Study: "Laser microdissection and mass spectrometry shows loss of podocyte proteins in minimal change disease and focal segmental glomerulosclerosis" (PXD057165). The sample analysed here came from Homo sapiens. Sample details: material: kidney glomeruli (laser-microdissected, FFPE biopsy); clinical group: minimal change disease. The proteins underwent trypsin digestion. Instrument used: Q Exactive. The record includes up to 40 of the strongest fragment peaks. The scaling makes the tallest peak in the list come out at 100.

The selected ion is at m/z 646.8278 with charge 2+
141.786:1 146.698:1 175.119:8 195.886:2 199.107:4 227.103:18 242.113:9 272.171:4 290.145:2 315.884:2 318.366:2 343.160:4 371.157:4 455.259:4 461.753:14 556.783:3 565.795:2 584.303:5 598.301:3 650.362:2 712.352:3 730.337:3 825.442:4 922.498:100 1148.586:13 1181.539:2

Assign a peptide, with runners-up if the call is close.
1) SGPEPLQEGPGPK: 0.99

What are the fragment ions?
199.107 [int PE-CO] | 227.103 [int PE] | 242.113 [b3] | 343.160 [a4] | 371.157 [b4] | 455.259 [y5] | 461.753 [y9++] | 565.795 [y11-H2O++] | 584.303 [y6] | 712.352 [y7] | 825.442 [y8] | 922.498 [y9] | 1148.586 [y11]